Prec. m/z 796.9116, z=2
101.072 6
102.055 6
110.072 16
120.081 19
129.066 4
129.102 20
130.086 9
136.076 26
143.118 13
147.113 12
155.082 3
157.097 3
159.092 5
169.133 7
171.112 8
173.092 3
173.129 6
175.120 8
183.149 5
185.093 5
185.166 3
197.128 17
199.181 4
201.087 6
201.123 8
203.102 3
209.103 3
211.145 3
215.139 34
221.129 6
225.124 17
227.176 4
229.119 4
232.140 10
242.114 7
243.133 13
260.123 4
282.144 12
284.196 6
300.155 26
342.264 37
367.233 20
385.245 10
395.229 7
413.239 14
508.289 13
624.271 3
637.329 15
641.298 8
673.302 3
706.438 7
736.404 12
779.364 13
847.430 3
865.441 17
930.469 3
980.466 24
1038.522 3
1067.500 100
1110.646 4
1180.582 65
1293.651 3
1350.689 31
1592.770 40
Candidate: EIGLLSDEVELYGR
Confidence in the match: 0.99
Other possibilities: none close
Elemental formula: C70H113N17O25
Theoretical neutral mass: 1591.8094 Da
Error: -0.4 ppm
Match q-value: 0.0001
Source protein: C-1-tetrahydrofolate synthase, cytoplasmic (mthfd1b, Q7ZVV5)
Location: 336-349
Precursor neutral mass: 1591.809 Da
Peak identities:
102.055: a1
136.076: imm(Y)
143.118: internal IG-CO
171.112: internal IG
173.129: internal LS-CO
175.120: y1
199.181: internal LL-CO
201.123: internal LS
215.139: a2
225.124: b2-H2O
227.176: internal LL
229.119: internal EV
232.140: y2
243.133: b2
282.144: b3-H2O
284.196: internal IGL
300.155: b3
385.245: a4
395.229: b4-H2O
413.239: b4
508.289: y4
637.329: y5
736.404: y6
847.430: y7-H2O
865.441: y7
980.466: y8
1067.500: y9
1180.582: y10
1350.689: y12

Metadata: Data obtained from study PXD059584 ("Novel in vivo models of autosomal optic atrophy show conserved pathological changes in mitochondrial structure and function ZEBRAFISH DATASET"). The sample originates from Danio rerio. Experimental condition: material: larval heads. Proteins were proteolysed with trypsin. The instrument in this experiment was Q Exactive. Fragment m/z values are singly charged equivalents where a charge could be assigned, and as recorded otherwise.